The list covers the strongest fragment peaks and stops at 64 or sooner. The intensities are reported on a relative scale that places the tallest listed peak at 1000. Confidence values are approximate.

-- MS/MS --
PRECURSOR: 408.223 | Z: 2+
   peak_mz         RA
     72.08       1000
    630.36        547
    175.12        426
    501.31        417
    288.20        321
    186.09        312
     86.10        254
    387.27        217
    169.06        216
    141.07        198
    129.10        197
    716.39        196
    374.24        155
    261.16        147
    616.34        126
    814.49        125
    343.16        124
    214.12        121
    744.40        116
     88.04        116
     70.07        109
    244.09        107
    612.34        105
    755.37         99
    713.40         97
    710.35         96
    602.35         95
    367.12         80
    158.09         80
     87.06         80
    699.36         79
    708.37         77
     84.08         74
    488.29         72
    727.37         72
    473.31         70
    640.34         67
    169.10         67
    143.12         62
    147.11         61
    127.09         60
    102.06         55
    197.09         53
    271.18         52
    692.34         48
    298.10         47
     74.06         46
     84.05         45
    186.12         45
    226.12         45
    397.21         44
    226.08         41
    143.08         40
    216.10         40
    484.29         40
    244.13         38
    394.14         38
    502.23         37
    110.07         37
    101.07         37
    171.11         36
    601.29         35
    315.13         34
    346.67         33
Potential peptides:
1. ANENVLR: very high
Mods: none; Molecular formula: C33H58N12O12; Bond coverage: 6 of 6; Organism: Pseudomonas aeruginosa; Measured neutral mass: 814.431 Da
Labelled peaks: y1 175.12, y2 288.20, y3 387.27, y4 501.31, y5 630.36, y6 744.40, b2 186.09, b3 315.13, y2-NH3 271.18, y4-NH3 484.29, y5-H2O 612.34, y6-NH3 727.37, b2-NH3 169.06, b3-NH3 298.10, a2 158.09, internal-NV-CO 186.12, internal-NV 214.12, internal-NE-CO 216.10, internal-NE-H2O 226.08, internal-NE 244.09, internal-ENV 343.16, Imm-V 72.08, Imm-E-H2O 84.05, Imm-L/I 86.10, Imm-N 87.06, Imm-E 102.06

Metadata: The origin of the sample is Pseudomonas aeruginosa BWHPSA046. Proteolytic enzyme: trypsin. The mass spectrometer was Q Exactive Plus. Fragment peaks have been charge-reduced to 1+ wherever their charge could be determined.